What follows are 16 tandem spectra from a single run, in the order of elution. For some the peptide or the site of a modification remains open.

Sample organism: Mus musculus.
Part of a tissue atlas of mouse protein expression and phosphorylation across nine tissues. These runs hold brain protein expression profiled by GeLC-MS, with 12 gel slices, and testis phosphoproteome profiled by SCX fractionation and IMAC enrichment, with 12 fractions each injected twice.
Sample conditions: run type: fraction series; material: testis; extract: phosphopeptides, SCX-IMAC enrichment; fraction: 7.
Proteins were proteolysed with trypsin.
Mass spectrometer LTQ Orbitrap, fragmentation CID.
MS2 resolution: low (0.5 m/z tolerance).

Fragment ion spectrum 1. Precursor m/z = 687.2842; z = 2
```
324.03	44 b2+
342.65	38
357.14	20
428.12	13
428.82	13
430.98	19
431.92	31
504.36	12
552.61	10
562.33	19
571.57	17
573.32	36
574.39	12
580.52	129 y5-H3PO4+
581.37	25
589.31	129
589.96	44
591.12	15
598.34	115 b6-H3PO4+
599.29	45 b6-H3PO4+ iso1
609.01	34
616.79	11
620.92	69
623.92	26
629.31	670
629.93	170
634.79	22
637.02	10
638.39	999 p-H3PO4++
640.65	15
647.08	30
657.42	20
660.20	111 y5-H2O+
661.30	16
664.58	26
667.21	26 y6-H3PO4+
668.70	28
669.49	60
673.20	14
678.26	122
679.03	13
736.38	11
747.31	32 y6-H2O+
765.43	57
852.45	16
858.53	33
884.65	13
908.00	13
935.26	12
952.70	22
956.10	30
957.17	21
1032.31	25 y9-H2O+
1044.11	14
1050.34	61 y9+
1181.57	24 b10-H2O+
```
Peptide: RS[Phospho]PTSSPT[Phospho]PQR (70%); else RS[Phospho]PTSS[Phospho]PTPQR (25%)
Positional isomers that this scan does not fully resolve.

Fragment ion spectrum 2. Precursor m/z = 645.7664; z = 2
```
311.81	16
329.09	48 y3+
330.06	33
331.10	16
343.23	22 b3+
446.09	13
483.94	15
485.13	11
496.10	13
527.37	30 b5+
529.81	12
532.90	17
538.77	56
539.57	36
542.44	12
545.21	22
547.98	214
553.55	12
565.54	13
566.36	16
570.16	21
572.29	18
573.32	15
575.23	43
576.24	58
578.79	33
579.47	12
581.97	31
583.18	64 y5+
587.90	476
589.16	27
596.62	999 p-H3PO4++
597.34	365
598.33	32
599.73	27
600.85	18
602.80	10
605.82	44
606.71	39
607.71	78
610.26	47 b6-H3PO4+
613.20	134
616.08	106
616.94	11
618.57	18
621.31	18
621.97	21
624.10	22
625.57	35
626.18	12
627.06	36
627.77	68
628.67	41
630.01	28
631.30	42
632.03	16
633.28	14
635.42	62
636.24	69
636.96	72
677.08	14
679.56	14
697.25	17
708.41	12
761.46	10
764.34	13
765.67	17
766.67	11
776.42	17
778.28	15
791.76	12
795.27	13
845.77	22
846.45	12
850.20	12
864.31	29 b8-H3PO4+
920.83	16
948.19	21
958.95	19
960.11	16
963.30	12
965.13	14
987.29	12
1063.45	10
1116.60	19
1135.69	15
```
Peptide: RADALT[Phospho]SS[Phospho]PGR (90%); else RADALTS[Phospho]S[Phospho]PGR (10%)
Positional isomers that this scan does not fully resolve.
PTMs: phosphorylation on T6 and phosphorylation on S8; Error: +1.2 ppm

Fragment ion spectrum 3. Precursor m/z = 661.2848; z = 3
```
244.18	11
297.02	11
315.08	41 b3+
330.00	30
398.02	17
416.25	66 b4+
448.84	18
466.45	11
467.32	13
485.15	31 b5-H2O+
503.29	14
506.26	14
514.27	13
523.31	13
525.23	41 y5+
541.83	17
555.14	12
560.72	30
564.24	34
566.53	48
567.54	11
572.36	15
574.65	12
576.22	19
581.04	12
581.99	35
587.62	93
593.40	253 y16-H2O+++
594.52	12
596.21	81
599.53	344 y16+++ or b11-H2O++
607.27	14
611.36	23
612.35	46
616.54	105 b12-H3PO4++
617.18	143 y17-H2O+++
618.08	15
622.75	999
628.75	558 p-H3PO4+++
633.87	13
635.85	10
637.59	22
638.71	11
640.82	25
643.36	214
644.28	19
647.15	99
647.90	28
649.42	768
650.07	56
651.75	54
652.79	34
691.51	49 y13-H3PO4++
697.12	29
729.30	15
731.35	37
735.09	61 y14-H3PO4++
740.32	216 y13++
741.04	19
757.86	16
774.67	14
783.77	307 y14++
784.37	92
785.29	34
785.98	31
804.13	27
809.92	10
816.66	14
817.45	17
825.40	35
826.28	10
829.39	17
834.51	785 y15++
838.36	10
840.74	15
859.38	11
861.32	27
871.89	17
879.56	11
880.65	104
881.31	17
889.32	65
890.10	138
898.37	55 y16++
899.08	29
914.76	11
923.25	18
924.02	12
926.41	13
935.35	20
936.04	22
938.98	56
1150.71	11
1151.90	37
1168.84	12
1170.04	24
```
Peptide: DAQTSS[Phospho]VSDDENKPPSPK (50%); else DAQTSSVS[Phospho]DDENKPPSPK (45%)
Positional isomers that this scan does not fully resolve.

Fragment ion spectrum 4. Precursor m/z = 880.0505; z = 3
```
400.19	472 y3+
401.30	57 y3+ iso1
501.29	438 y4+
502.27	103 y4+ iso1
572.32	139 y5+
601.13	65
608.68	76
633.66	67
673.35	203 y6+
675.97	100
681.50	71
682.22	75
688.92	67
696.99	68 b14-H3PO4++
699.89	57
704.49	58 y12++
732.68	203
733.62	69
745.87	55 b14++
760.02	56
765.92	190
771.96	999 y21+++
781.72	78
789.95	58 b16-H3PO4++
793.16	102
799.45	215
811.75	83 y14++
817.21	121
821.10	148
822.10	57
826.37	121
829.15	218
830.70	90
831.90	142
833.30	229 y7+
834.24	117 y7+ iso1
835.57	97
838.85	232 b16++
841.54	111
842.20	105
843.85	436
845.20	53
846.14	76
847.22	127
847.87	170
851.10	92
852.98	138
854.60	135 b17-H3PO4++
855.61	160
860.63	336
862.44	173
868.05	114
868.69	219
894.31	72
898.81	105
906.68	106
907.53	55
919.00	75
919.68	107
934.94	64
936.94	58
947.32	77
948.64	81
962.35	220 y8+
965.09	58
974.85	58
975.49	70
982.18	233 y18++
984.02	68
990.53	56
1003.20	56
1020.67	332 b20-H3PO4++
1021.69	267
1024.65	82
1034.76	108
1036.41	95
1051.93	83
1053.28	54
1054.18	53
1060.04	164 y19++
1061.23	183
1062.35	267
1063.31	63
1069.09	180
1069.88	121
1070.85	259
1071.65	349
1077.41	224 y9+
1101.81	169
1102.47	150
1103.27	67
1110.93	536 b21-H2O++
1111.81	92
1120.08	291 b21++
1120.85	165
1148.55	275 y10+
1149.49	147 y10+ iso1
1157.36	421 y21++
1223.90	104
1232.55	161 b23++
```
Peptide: SGT[Phospho]PPRPGSVTNMQADEC[Carbamidomethyl]TATPQR (70%); else S[Phospho]GTPPRPGSVTNMQADEC[Carbamidomethyl]TATPQR (25%)
Positional isomers that this scan does not fully resolve.

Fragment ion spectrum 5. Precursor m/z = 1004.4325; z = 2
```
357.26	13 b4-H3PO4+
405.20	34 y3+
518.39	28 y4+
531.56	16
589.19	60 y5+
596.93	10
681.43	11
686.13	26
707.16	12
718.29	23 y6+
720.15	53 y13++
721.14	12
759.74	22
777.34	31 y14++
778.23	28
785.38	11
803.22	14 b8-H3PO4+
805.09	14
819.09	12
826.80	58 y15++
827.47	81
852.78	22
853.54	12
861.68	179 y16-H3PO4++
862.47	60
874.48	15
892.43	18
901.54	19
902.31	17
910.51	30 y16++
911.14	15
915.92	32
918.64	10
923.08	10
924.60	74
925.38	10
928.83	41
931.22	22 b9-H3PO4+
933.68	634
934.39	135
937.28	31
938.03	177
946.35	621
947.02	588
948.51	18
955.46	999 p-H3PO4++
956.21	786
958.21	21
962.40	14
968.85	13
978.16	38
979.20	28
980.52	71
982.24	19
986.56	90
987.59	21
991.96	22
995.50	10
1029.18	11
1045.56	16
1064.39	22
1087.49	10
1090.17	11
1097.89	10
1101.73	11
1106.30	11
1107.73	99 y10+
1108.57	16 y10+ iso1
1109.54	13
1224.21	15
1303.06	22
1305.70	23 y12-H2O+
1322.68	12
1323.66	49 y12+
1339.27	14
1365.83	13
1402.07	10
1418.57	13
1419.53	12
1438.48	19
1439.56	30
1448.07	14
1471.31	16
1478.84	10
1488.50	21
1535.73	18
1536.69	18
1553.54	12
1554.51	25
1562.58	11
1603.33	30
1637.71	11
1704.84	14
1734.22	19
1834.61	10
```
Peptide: STS[Phospho]VDDTDKSSSEAIMVR (75%); else S[Phospho]TSVDDTDKSSSEAIMVR (20%)
Positional isomers that this scan does not fully resolve.

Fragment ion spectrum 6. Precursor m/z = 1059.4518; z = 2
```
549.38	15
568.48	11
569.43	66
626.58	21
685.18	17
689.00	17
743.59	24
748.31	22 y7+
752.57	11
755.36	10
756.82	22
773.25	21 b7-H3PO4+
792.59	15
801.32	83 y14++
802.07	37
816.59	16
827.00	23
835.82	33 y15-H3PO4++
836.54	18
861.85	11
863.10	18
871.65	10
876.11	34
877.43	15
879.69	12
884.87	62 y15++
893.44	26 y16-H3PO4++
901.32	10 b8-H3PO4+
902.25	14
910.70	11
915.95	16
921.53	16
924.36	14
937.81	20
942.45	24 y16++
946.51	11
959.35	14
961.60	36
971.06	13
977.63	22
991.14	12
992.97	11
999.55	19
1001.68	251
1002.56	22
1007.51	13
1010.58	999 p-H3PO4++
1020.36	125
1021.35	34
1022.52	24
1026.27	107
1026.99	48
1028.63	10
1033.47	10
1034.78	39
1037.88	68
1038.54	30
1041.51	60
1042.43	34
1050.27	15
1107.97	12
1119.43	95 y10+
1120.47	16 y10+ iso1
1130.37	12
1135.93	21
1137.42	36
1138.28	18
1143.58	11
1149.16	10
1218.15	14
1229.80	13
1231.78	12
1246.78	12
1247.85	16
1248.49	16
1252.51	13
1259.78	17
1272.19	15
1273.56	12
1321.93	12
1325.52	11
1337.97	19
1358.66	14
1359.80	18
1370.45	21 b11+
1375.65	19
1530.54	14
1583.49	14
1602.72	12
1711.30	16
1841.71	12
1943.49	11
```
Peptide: FSDS[Phospho]PEQKGWQAQAAEMK (99%)
PTMs: phosphorylation on S4; Error: -1.6 ppm

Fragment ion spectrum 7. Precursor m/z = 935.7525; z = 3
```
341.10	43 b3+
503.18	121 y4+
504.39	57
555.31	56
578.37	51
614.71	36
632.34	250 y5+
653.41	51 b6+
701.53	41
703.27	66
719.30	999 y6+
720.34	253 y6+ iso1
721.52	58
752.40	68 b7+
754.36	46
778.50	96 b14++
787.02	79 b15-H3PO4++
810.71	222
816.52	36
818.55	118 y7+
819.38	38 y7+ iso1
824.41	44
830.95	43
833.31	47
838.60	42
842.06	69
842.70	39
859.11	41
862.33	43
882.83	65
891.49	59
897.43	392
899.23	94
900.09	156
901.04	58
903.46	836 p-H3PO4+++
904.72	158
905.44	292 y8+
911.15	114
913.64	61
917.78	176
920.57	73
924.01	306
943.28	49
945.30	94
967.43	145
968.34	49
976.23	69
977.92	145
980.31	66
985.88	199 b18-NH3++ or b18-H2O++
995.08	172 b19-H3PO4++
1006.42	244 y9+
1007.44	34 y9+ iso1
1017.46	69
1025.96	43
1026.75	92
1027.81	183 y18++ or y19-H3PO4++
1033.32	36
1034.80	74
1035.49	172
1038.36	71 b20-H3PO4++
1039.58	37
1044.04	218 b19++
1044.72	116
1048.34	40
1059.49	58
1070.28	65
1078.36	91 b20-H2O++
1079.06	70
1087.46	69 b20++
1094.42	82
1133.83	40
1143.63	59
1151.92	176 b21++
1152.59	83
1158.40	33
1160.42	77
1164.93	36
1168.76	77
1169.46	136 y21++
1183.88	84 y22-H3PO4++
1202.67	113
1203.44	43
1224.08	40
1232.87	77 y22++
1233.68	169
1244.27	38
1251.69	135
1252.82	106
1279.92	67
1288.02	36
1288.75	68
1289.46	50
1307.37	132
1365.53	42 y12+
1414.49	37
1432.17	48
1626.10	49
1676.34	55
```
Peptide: VLQKPSVFGS[Phospho]DSDDDETSVSESLQR (65%); else VLQKPSVFGSDS[Phospho]DDDETSVSESLQR (35%)
Positional isomers that this scan does not fully resolve.

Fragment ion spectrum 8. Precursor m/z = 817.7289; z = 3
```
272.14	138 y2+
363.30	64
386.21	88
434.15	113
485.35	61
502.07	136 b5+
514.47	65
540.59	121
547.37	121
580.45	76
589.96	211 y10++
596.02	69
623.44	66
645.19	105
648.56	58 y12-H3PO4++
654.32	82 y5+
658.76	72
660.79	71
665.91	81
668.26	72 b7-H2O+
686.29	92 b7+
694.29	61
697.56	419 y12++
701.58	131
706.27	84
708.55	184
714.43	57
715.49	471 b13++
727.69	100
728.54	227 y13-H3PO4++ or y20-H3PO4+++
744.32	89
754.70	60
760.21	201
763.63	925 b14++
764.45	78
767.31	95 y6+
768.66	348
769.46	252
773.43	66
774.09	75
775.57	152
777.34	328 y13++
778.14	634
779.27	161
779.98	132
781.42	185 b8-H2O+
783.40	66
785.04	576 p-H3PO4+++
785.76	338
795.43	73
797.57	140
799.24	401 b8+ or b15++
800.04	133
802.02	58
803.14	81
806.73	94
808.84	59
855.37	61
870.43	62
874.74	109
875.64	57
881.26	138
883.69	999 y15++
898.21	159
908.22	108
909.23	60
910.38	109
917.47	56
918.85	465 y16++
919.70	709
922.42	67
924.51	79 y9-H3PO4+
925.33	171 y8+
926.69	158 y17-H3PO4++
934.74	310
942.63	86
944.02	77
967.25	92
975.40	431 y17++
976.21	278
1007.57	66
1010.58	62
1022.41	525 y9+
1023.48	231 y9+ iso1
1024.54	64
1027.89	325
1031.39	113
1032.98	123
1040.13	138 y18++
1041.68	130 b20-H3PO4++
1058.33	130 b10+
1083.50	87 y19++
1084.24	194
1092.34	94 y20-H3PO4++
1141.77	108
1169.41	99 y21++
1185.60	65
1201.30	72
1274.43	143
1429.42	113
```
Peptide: LGDSELALVC[Carbamidomethyl]SQRPASLSQS[Phospho]PR (65%); else LGDSELALVC[Carbamidomethyl]SQRPASLS[Phospho]QSPR (30%)
Positional isomers that this scan does not fully resolve.

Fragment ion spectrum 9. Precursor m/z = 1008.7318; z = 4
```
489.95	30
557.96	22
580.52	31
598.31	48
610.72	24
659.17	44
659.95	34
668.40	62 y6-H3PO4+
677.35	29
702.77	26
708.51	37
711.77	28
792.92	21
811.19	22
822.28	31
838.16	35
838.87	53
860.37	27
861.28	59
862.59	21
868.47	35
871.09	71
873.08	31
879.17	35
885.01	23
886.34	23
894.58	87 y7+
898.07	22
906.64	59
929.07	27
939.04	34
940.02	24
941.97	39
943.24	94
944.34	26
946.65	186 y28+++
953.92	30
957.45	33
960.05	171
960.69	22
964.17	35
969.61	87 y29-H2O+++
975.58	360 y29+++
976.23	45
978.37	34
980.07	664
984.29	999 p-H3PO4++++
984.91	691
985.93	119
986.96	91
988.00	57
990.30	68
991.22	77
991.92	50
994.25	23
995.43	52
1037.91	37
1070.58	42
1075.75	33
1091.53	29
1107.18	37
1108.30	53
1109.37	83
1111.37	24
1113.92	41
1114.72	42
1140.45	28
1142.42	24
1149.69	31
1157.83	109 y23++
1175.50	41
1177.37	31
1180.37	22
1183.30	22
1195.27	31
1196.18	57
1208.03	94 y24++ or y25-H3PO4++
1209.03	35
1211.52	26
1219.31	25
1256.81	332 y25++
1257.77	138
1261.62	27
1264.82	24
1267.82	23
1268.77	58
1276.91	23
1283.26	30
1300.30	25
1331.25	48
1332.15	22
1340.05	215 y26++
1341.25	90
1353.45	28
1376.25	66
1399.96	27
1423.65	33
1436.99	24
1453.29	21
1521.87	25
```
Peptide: NQENVSHLSVSSAS[Phospho]PTSSVASAAGSVTSSSLQKS[Phospho]PTLLR (50%); else NQENVSHLSVSSAS[Phospho]PTSSVASAAGSVTSSSLQKSPT[Phospho]LLR (5%)
Positional isomers that this scan does not fully resolve.

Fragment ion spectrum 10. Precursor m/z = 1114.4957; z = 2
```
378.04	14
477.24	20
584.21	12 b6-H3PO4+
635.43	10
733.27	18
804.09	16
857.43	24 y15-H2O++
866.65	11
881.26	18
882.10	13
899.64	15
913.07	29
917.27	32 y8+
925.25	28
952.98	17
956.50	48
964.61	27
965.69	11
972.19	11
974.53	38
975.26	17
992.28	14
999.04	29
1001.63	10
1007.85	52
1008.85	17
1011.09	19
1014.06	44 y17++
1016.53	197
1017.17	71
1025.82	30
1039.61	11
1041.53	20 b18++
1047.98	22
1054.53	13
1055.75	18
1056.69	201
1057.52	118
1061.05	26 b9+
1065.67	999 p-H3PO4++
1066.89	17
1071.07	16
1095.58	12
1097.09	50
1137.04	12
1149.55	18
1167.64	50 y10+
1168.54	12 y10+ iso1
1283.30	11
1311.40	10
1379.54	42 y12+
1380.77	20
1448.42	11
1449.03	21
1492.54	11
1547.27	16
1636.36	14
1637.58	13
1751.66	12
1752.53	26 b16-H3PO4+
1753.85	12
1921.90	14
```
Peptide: SNS[Phospho]QGKS[Phospho]PDLHLLVDVAC[Carbamidomethyl]K (90%); else S[Phospho]NSQGKS[Phospho]PDLHLLVDVAC[Carbamidomethyl]K (10%)
Positional isomers that this scan does not fully resolve.
PTMs: phosphorylation on S3, phosphorylation on S7 and carbamidomethylation on C18; Error: +1.0 ppm

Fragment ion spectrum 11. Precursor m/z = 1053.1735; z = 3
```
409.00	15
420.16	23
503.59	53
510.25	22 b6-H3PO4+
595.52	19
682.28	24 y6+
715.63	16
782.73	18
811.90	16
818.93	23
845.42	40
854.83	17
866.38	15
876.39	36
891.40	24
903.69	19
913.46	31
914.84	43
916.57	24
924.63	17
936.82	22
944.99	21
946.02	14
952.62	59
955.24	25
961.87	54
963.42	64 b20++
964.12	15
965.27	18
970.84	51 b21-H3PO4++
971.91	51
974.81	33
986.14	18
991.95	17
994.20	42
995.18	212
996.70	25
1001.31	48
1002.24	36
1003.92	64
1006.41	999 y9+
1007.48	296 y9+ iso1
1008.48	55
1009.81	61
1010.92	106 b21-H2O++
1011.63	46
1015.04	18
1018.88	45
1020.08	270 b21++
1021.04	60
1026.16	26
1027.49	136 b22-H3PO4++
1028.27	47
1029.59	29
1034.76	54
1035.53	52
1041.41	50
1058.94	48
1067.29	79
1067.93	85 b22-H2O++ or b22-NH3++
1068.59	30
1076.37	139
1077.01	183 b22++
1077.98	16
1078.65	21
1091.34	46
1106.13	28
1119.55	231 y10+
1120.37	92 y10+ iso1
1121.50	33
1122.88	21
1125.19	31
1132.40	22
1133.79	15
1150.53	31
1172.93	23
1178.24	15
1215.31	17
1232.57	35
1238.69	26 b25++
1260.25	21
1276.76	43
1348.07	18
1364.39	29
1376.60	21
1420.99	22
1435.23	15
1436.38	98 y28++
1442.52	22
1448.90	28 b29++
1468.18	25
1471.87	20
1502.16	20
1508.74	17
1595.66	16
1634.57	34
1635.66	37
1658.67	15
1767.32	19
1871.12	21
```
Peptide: SKAPGS[Phospho]PVSSLSADQASSSTLLPLNSGEFSR (55%); else SKAPGSPVS[Phospho]SLSADQASSSTLLPLNSGEFSR (10%); else S[Phospho]KAPGSPVSSLSADQASSSTLLPLNSGEFSR (5%); else SKAPGSPVSSLSADQAS[Phospho]SSTLLPLNSGEFSR (5%)
Positional isomers that this scan does not fully resolve.

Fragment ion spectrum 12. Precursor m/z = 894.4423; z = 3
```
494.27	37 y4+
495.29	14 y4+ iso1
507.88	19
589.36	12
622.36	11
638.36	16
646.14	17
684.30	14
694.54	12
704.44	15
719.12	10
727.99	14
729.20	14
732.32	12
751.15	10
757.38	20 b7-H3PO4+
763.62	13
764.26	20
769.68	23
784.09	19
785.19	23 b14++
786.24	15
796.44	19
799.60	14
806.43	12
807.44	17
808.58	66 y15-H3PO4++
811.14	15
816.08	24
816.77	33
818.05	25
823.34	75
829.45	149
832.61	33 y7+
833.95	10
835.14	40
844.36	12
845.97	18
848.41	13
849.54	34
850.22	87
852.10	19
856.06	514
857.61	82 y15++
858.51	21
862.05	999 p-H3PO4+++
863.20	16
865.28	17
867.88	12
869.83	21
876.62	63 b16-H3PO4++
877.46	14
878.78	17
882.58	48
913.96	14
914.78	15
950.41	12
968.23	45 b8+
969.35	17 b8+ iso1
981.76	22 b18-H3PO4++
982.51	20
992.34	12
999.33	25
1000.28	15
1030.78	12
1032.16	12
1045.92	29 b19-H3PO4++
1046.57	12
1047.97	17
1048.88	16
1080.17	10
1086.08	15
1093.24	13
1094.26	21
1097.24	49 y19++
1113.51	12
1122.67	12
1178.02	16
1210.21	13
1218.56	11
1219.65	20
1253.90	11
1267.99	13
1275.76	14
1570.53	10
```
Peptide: FSSS[Phospho]PLRIPGGNIYIS[Phospho]PLKSPYK (55%); else FS[Phospho]SSPLRIPGGNIYIS[Phospho]PLKSPYK (25%); else FSS[Phospho]SPLRIPGGNIYIS[Phospho]PLKSPYK (15%)
Positional isomers that this scan does not fully resolve.

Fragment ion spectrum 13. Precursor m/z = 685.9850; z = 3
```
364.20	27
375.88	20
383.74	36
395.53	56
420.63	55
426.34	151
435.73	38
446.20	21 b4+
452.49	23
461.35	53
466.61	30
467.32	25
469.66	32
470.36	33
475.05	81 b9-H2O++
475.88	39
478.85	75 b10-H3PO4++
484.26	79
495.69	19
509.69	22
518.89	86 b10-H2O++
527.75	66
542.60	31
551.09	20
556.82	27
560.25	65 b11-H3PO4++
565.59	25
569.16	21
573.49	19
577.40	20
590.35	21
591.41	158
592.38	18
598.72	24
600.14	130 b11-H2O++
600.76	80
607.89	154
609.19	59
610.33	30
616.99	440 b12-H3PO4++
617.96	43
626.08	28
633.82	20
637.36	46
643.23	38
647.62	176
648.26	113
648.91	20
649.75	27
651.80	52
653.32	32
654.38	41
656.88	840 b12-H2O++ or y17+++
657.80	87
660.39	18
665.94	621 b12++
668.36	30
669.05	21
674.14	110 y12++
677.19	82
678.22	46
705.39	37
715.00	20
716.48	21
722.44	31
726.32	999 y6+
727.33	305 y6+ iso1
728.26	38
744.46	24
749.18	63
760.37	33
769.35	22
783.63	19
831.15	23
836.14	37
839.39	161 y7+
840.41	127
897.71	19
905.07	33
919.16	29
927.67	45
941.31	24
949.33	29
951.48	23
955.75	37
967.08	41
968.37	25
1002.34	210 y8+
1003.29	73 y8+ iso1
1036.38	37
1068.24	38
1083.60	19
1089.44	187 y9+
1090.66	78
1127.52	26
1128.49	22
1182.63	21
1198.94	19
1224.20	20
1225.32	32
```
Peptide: SDSRS[Phospho]PGSISYLPSFFTK (85%); else SDS[Phospho]RSPGSISYLPSFFTK (5%); else S[Phospho]DSRSPGSISYLPSFFTK (5%)
Positional isomers that this scan does not fully resolve.
PTMs: phosphorylation on S5; Error: -0.9 ppm

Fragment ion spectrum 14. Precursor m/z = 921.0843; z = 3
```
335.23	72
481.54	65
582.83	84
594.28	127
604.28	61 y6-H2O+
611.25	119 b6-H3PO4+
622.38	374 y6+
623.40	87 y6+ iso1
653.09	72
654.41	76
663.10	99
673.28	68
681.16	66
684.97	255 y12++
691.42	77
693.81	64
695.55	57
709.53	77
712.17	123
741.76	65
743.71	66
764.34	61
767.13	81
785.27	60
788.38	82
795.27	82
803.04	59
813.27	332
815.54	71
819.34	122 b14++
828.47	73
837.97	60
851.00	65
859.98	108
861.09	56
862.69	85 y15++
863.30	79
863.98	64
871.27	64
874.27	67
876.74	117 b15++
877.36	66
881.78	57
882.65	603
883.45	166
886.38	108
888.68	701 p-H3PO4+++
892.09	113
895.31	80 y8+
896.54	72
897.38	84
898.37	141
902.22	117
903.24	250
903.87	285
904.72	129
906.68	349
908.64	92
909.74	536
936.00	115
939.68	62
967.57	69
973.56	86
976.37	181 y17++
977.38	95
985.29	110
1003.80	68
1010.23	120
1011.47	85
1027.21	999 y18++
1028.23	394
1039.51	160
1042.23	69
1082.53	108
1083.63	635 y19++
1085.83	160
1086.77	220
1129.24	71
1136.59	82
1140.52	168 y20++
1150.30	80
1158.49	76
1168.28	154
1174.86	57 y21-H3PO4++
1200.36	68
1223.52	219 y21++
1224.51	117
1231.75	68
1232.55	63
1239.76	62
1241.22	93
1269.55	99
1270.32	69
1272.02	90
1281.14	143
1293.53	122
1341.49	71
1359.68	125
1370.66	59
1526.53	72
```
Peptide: NSNS[Phospho]LLTLDELIDQDDC[Carbamidomethyl]IPHSGPK (85%); else NS[Phospho]NSLLTLDELIDQDDC[Carbamidomethyl]IPHSGPK (15%)
Positional isomers that this scan does not fully resolve.
PTMs: phosphorylation on S4 and carbamidomethylation on C17; Error: -0.1 ppm

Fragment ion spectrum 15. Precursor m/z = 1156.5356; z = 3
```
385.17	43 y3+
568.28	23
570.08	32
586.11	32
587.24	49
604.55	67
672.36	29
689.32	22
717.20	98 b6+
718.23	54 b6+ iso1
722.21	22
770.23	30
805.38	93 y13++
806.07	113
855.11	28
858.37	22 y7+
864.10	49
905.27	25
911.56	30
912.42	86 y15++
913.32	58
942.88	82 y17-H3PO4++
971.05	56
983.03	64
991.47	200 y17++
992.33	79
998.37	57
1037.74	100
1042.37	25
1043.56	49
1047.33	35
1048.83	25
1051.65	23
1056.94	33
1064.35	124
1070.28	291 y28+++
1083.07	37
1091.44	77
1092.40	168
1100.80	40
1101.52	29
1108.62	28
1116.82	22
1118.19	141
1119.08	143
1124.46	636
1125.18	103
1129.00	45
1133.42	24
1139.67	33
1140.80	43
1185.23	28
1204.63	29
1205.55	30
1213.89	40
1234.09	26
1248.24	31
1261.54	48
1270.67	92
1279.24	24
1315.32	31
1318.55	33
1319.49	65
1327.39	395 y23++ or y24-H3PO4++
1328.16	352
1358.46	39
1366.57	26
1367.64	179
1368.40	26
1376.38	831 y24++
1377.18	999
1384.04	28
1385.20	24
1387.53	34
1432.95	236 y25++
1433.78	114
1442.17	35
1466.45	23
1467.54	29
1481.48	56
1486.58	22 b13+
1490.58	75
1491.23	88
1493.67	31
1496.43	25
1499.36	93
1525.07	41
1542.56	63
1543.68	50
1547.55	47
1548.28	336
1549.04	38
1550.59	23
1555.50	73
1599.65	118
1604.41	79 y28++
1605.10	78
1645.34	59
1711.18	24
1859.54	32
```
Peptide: LFIDDLPDLEDAEGTDVS[Phospho]VEDQIKETDIPR (95%)
PTMs: phosphorylation on S18; Error: -1.9 ppm

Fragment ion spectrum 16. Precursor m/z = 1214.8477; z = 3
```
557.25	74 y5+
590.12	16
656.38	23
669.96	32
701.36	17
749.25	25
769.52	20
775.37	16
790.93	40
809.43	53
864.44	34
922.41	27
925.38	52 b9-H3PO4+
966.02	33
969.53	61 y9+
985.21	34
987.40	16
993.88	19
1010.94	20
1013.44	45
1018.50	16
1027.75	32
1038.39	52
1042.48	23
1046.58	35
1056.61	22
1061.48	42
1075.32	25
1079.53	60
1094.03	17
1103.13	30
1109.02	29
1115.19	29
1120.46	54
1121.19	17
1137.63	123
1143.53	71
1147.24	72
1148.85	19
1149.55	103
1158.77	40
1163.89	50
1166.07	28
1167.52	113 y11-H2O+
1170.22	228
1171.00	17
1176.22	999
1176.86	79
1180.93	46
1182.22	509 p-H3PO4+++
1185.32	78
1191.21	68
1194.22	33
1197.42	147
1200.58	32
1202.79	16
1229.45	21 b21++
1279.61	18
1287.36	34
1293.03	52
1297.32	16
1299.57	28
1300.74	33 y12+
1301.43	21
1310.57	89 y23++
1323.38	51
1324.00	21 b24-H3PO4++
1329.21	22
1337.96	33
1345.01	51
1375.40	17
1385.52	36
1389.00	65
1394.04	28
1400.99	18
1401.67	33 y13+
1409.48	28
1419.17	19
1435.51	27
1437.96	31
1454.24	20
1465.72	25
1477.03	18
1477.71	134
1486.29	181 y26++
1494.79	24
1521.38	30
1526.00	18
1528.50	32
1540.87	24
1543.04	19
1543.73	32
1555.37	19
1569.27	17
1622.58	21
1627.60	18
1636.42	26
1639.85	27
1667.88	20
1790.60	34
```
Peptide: TTS[Phospho]TSNPSS[Phospho]PAPDWYKDFVTDTDAEVLEHSGK (25%); else T[Phospho]TSTSNPSS[Phospho]PAPDWYKDFVTDTDAEVLEHSGK (20%); else TT[Phospho]STSNPSS[Phospho]PAPDWYKDFVTDTDAEVLEHSGK (15%); else TTSTS[Phospho]NPSS[Phospho]PAPDWYKDFVTDTDAEVLEHSGK (15%)
Positional isomers that this scan does not fully resolve.